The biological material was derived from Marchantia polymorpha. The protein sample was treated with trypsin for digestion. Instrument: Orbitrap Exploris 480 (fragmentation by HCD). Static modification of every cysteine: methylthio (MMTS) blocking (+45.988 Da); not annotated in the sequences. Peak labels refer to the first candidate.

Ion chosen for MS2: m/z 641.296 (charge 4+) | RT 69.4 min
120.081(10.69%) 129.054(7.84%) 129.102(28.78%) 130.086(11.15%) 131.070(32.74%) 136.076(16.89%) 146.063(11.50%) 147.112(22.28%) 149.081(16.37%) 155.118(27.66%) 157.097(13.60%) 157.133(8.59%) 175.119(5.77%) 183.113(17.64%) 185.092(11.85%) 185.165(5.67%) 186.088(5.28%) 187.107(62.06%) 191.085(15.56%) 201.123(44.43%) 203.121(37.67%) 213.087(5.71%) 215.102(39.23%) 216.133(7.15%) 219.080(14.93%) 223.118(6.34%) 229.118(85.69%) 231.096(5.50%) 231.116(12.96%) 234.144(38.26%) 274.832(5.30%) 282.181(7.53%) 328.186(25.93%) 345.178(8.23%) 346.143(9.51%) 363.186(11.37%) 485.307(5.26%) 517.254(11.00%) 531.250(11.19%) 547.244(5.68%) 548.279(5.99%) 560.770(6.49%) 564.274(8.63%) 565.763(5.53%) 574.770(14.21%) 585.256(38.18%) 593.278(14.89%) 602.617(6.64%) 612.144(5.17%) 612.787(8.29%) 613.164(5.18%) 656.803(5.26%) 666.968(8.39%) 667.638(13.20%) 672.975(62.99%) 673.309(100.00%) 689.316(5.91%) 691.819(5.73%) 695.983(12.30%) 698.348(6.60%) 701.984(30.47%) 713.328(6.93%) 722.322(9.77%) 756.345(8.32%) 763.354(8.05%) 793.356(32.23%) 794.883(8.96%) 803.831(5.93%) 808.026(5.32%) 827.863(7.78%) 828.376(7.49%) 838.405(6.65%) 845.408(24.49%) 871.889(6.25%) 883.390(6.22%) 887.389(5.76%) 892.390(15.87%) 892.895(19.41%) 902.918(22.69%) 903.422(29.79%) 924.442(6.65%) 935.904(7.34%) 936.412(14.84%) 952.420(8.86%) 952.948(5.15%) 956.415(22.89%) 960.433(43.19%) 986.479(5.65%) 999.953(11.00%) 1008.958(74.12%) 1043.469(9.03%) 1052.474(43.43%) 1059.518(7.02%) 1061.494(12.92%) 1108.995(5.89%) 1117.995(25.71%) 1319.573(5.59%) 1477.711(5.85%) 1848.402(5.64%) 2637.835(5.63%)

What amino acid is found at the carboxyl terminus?
Residue: lysine (K).

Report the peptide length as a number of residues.
Number of residues: 22.

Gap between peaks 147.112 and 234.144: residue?
The step is 87.032; serine (S) has residue mass 87.032 and matches it.

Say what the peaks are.
y1-H2O (129.102); y1-NH3 (130.086); immonium Y (136.076); y1 (147.112); internal-SP-CO (157.097); internal-SP (185.092); internal-DV-CO (187.107); internal-MS-CO (191.085); a2 (201.123); internal-VM-CO (203.121); internal-PD (213.087); internal-DV (215.102); y2-H2O (216.133); internal-MS (219.080); b2 (229.118); internal-ET (231.096); internal-VM (231.116); y2 (234.144); b3 (328.186); y3-H2O (345.178); internal-DVM (346.143); y3 (363.186); y9 2+ (547.244); y5 (593.278); y17 3+ (672.975); y17 3+ iso1 (673.309); internal-PDDTLR (698.348); y18 3+ (701.984); y6 (722.322); y7 (793.356); y13 2+ (794.883); y14 2+ (845.408); y15 2+ (902.918); y15 2+ iso1 (903.422); y8 (956.415); y16 2+ (960.433); y17-H2O 2+ (999.953); y17 2+ (1008.958); y18-H2O 2+ (1043.469); y18 2+ (1052.474); y19-H2O 2+ (1108.995); y19 2+ (1117.995); y11 (1319.573)

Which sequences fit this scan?
IDVMSPDDTLRPEHYAETEESK
Certainty: 99%

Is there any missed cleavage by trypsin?
No missed cleavages.

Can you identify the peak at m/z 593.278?
Peak m/z 593.278 -> y5: the last 5 residues (TEESK), charge 1+.